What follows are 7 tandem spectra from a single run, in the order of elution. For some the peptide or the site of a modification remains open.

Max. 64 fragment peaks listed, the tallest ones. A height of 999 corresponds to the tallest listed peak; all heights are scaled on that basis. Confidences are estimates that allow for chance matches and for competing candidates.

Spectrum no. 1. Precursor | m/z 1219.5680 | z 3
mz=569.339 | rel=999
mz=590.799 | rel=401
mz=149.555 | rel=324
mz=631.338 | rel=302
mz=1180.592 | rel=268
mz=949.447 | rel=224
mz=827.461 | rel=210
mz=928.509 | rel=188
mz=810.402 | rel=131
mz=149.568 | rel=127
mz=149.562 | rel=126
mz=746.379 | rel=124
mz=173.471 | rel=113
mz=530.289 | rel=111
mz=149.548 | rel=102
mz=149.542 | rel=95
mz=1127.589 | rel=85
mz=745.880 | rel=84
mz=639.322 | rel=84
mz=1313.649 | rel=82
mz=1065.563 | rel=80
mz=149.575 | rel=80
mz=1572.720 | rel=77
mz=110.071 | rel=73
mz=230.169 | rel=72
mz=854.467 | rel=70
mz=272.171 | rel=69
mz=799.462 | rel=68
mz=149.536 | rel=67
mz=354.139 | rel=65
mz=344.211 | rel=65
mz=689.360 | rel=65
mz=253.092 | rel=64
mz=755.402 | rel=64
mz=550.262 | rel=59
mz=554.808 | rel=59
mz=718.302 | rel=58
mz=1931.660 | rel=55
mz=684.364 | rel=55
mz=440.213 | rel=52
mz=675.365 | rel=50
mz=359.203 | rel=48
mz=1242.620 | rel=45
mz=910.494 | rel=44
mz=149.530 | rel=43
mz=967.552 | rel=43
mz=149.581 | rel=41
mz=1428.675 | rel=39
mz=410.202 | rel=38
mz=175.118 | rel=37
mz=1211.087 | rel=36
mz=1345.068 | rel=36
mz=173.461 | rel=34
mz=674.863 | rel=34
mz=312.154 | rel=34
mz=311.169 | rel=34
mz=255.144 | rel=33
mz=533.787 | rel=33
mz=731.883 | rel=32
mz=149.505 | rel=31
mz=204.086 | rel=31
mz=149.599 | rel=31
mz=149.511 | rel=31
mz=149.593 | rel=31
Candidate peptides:
1. [TMT6plex]-NWTPVTHDPVNEYDWGSDADC[Carbamidomethyl]LVADPLSPR as its M+1 isotope, probability 99%
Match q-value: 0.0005; Observed mass: 3655.682 Da (M+1 peak)
Assignments:
110.071: immonium H
175.118: y1
230.169: intact tag
253.092: internal HD
255.144: y2-17
272.171: y2
311.169: internal PVN
312.154: internal DPV
344.211: b1
354.139: internal THD
359.203: y3
440.213: internal PVNE
530.289: b2
550.262: internal PVTHD
569.339: y5
590.799: b8(2+)
631.338: b3
639.322: b9(2+)
684.364: y6
718.302: internal PVNEYD
745.880: b11(2+)
746.379: b11(2+) M+1
755.402: y7
799.462: a5
810.402: b12(2+)
827.461: b5
854.467: y8
910.494: b6-18
928.509: b6
949.447: b14(2+)
967.552: y9
1065.563: b7
1127.589: y10
1180.592: b8
1242.620: y11
1313.649: y12
1345.068: b21(2+)
1428.675: y13
1572.720: y15

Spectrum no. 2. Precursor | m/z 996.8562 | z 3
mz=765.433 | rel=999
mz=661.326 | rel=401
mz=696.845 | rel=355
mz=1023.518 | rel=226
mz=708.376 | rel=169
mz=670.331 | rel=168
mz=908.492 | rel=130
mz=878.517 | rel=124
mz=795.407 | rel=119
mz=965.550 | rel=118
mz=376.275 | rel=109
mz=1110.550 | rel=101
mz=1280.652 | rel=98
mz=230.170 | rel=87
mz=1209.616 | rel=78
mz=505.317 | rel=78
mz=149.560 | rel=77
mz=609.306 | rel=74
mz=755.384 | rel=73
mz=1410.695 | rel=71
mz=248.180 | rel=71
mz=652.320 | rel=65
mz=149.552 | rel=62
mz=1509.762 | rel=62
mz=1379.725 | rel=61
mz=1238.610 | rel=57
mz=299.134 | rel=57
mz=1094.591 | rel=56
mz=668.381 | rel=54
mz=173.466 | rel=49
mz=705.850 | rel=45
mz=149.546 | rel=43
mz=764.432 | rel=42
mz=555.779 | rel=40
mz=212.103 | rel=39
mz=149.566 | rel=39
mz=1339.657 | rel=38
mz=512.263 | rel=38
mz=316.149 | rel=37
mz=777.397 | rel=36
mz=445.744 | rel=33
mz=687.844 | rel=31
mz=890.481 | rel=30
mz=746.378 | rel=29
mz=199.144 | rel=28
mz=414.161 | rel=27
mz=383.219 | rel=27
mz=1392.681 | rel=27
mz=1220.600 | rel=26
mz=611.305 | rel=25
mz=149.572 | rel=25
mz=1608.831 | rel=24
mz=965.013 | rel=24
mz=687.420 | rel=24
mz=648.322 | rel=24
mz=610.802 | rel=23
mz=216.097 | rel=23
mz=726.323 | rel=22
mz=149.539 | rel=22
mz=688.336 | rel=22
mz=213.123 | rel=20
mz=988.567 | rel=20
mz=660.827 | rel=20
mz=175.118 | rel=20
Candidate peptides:
1. [TMT6plex]-SYEVSLDSQTAVVVADESLPYEK[TMT6plex] as its M+1 isotope, probability 99%
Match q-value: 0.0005; Observed mass: 2987.547 Da (M+1 peak)
Assignments:
199.144: internal VV
216.097: internal SQ
230.170: intact tag
316.149: internal EVS
376.275: y1
383.219: y4(2+)
505.317: y2
609.306: b3
668.381: y3
708.376: b4
765.433: y4
777.397: b5-18
795.407: b5
878.517: y5
890.481: b6-18
908.492: b6
965.550: y6
1023.518: b7
1094.591: y7
1110.550: b8
1209.616: y8
1220.600: b9-18
1238.610: b9
1280.652: y9
1339.657: b10
1379.725: y10
1392.681: b11-18
1410.695: b11
1509.762: b12
1608.831: b13

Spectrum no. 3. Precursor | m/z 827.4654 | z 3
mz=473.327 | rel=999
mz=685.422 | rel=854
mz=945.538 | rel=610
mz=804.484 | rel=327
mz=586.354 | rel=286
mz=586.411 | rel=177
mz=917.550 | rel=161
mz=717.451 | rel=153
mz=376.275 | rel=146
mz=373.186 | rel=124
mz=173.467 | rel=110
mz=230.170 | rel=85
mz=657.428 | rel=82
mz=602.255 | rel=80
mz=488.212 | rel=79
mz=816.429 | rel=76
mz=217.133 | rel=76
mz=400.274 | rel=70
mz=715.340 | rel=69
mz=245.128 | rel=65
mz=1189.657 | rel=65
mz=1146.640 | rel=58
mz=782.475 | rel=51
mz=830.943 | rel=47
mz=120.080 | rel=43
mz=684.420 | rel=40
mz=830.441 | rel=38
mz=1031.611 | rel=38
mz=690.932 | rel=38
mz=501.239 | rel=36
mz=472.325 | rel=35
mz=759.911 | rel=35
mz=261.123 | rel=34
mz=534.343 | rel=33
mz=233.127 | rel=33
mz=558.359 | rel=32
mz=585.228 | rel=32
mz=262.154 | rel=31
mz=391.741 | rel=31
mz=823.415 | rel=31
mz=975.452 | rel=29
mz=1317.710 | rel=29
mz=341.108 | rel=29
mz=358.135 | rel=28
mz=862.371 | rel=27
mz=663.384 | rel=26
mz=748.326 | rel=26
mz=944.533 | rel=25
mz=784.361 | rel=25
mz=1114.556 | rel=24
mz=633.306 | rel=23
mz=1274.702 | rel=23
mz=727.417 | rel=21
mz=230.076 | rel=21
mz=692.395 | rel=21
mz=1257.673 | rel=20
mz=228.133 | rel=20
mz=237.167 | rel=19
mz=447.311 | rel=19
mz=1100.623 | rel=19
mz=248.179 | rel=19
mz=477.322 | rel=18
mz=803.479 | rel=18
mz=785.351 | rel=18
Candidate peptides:
1. [TMT6plex]-GLWVPYP[Oxidation]FQNNLSMLPK[TMT6plex] as its M+2 isotope, probability 60%
2. [TMT6plex]-GLWVPYPFQNNLSM[Oxidation]LPK[TMT6plex] as its M+2 isotope, probability 25%
Observed mass: 2479.374 Da (M+2 peak)
Assignments (top candidate):
120.080: immonium F
228.133: internal NL
230.170: intact tag
233.127: internal PY-28
237.167: y2(2+)
261.123: internal PY
376.275: y1
400.274: b2
473.327: y2
558.359: a3
586.354: b3
586.411: y3
657.428: a4
685.422: b4
717.451: y4
782.475: b5
804.484: y5
945.538: b6
1031.611: y7

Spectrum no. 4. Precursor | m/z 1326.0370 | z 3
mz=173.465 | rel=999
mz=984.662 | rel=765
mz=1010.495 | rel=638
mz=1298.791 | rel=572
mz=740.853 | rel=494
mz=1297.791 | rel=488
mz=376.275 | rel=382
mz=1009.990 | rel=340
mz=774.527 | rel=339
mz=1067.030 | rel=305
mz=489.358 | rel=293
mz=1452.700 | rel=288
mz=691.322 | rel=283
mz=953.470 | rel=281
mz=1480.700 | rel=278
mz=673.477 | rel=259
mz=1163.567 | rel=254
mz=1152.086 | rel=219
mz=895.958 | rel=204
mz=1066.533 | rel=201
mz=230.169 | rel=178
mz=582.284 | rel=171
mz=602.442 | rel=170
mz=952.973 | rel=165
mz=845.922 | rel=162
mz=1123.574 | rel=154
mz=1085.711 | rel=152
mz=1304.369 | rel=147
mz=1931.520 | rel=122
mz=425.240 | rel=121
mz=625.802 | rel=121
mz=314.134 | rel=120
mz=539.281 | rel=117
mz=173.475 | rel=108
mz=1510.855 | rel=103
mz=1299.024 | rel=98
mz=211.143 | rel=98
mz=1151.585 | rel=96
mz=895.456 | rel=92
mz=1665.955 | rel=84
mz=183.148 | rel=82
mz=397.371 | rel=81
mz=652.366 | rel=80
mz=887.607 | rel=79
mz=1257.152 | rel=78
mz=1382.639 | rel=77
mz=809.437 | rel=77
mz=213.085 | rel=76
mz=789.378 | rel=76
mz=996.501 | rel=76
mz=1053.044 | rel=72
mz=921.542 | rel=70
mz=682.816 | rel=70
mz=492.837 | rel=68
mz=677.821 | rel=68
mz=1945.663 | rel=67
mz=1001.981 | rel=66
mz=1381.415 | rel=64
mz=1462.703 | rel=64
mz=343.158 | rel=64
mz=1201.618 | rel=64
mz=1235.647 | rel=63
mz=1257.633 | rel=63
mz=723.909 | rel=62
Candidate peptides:
1. [TMT6plex]-FRGESGANDSMVPLVDNLLGVEM[Oxidation]PDTPLTAILK[TMT6plex] as its M+2 isotope, probability 75%
2. [TMT6plex]-FRGESGANDSMVPLVDN[Deamidated]LLGVEM[Oxidation]PDTPLTAILK[TMT6plex] as its M+1 isotope, probability 25%
Observed mass: 3975.089 Da (M+2 peak)
Assignments (top candidate):
183.148: internal PL-28
211.143: internal PL
213.085: internal PD
230.169: intact tag
314.134: internal PDT
343.158: internal DNL
376.275: y1
425.240: internal PLVD
489.358: y2
492.837: y7(2+)
539.281: internal PLVDN
582.284: b9(2+)
602.442: y3
625.802: b10(2+)
652.366: internal PLVDNL
673.477: y4
691.322: b11(2+)
740.853: b12(2+)
774.527: y5
789.378: b13(2+)
845.922: b14(2+)
887.607: y6
895.456: b15(2+)
895.958: b15(2+) M+1
952.973: b16(2+)
953.470: b16(2+) M+1
984.662: y7
1009.990: b17(2+)
1010.495: b17(2+) M+1
1066.533: b18(2+)
1067.030: b18(2+) M+1
1085.711: y8
1151.585: b20(2+)
1152.086: b20(2+) M+1
1163.567: b9
1297.791: y10
1298.791: y10 M+1
1452.700: a12
1462.703: b12-18
1480.700: b12
1665.955: y14-64

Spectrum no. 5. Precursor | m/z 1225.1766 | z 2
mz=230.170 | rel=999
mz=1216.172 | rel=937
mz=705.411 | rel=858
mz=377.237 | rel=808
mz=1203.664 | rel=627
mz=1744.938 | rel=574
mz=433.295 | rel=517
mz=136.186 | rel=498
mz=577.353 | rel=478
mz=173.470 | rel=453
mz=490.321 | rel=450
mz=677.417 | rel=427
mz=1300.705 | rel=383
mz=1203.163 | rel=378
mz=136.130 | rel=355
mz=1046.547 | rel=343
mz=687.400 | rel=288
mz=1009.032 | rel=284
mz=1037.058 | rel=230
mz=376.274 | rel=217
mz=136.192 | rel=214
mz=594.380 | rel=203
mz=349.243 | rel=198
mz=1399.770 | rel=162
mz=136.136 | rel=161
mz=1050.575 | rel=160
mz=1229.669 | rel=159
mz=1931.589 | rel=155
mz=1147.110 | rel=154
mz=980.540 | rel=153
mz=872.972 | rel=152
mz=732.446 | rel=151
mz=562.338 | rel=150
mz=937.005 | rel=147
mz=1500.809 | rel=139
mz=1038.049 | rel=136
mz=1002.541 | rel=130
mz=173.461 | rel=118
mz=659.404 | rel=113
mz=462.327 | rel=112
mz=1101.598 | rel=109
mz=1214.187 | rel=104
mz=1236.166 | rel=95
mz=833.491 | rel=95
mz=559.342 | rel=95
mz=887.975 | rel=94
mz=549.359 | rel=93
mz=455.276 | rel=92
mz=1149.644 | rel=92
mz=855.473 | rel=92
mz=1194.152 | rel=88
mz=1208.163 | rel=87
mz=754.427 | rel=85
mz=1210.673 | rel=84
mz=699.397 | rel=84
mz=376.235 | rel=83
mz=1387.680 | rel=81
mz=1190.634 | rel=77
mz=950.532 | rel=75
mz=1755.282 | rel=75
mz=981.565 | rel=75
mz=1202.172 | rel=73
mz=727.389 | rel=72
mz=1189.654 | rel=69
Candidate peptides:
1. [TMT6plex]-FLSQPFTVAQVFTGIEGK[TMT6plex] + a sodium ion in place of a proton (+21.982 Da) (site open), probability 90%
Observed mass: 2448.339 Da
Assignments:
230.170: intact tag
349.243: a1
376.274: y1
377.237: b1
433.295: y2
462.327: a2
490.321: b2
549.359: a3
559.342: b3-18
577.353: b3
677.417: a4
687.400: b4-18
705.411: b4
754.427: y5
855.473: y6
872.972: y14(2+)
937.005: y15(2+)
1002.541: y7
1037.058: y17(2+)
1050.575: b7
1101.598: y8
1149.644: b8
1203.664: b9-17
1216.172: precursor-18(2+)
1229.669: y9
1300.705: y10
1399.770: y11
1500.809: y12
1744.938: y14

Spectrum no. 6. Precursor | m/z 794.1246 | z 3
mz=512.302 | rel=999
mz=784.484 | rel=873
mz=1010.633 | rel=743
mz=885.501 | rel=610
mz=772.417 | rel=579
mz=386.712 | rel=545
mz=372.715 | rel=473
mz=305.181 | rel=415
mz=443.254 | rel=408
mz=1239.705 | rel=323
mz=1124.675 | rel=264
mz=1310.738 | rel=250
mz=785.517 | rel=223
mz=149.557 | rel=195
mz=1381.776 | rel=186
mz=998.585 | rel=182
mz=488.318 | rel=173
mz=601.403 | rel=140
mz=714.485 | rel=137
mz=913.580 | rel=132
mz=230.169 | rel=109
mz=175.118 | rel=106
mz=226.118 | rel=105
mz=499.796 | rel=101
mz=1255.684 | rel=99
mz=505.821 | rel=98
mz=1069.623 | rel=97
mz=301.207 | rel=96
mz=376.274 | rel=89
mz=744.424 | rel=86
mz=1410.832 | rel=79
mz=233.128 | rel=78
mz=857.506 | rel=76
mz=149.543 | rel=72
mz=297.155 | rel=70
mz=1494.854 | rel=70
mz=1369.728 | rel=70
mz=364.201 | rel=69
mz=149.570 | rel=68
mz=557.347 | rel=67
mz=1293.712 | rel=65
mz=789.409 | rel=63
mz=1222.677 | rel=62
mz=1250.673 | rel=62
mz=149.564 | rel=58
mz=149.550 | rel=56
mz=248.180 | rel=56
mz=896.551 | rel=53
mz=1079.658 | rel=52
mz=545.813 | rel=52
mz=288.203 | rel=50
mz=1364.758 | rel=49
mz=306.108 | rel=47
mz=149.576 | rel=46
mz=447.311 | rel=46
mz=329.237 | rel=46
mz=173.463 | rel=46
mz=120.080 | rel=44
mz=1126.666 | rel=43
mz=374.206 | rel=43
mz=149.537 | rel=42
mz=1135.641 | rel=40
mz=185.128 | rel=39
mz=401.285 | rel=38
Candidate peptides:
1. [TMT6plex]-APNPYLLAADNPQALISLLR as its M+1 isotope, probability 99%
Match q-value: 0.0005; Observed mass: 2379.352 Da (M+1 peak)
Assignments:
175.118: y1
185.128: internal LA
226.118: internal PQ
230.169: intact tag
288.203: y2
297.155: internal PQA
301.207: b1
374.206: internal PYL
401.285: y3
488.318: y4
505.821: y9(2+)
512.302: b3
601.403: y5
714.485: y6
744.424: a5
772.417: b5
785.517: y7
857.506: a6
885.501: b6
896.551: y8-17
913.580: y8
998.585: b7
1010.633: y9
1069.623: b8
1124.675: y10
1222.677: y11-17
1239.705: y11
1255.684: b10
1293.712: y12-17
1310.738: y12
1364.758: y13-17
1369.728: b11
1381.776: y13
1494.854: y14

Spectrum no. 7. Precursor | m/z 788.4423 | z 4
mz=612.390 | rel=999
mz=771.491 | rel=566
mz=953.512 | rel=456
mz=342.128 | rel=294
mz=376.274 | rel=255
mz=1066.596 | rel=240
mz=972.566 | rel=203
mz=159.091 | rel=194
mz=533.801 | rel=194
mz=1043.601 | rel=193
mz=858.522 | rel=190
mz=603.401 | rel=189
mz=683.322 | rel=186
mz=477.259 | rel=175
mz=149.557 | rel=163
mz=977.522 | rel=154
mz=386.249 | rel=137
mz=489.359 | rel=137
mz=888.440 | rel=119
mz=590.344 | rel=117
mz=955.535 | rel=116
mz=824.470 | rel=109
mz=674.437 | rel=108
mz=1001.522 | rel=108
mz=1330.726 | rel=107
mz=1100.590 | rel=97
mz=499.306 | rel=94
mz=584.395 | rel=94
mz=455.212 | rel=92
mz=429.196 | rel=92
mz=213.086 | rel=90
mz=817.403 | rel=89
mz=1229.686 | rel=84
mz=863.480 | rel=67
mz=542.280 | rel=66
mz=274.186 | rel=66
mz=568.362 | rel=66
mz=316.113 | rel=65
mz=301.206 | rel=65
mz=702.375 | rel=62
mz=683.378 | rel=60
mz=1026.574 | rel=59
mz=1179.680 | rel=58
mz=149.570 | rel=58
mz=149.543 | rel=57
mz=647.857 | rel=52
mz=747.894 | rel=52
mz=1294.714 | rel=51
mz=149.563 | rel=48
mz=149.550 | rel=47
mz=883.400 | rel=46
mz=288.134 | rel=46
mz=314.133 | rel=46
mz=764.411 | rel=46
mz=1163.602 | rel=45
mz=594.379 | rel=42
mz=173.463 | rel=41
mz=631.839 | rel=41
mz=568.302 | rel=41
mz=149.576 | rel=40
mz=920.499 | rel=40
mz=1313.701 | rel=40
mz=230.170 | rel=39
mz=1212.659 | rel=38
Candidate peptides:
1. [TMT6plex]-APTIPDELLDAEILVTWANSPANLK[TMT6plex] as its M+1 isotope, probability 99%
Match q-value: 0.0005; Observed mass: 3149.740 Da (M+1 peak)
Assignments:
159.091: immonium W
213.086: internal PD
230.170: intact tag
288.134: internal TW
301.206: b1
316.113: internal DAE
342.128: internal PDE
376.274: y1
386.249: y5(2+)
429.196: internal LDAE
455.212: internal IPDE
489.359: y2
499.306: b3
584.395: a4
594.379: b4-18
603.401: y3
612.390: b4
674.437: y4
683.322: internal PDELLD
771.491: y5
824.470: b6
858.522: y6
953.512: b7
955.535: y7-17
972.566: y7
977.522: y16-17(2+)
1026.574: y8-17
1043.601: y8
1066.596: b8
1179.680: b9
1212.659: y9-17
1229.686: y9
1294.714: b10
1313.701: y10-17
1330.726: y10

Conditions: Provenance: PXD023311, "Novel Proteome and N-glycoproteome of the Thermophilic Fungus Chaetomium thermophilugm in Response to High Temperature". Taxonomy: Thermochaetoides thermophila. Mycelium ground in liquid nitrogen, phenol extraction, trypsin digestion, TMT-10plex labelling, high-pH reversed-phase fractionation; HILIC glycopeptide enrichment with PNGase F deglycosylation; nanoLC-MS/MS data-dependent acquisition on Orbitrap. Sample details: strain: CGMCC 3.17990; material: mycelium; medium: CCM medium; time: 3 days growth; temperature: 30, 50 and 55 °C mixed in one TMT set; fraction: 9. Digestion enzyme: trypsin. MS instrument: Q Exactive Plus | fragmentation: HCD.